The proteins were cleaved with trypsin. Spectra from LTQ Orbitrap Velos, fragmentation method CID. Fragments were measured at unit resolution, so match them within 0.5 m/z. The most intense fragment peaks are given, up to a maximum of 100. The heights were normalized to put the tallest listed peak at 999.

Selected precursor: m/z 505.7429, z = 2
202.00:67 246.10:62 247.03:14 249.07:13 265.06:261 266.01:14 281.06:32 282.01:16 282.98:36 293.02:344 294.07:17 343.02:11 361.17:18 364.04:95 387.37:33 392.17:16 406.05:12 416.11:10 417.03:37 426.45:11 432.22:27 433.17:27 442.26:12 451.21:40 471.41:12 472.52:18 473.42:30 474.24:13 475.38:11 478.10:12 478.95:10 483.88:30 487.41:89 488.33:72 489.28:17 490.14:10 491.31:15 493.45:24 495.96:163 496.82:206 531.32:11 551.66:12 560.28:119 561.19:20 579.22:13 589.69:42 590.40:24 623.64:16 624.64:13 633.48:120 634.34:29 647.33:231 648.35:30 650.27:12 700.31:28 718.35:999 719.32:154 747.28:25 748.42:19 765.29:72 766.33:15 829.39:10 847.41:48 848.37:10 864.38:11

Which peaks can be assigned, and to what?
[(246.10, "y2"), (265.06, "a2"), (293.02, "b2"), (364.04, "b3"), (432.22, "y4"), (433.17, "b4-H2O"), (451.21, "b4"), (496.82, "p-H2O^2"), (560.28, "y6"), (647.33, "y7"), (648.35, "y7 M+1"), (700.31, "y8-H2O"), (718.35, "y8"), (719.32, "y8 M+1"), (747.28, "b8-H2O"), (765.29, "b8"), (766.33, "b8 M+1"), (847.41, "y9"), (848.37, "y9 M+1")]

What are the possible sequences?
YEASGAADVK [99%]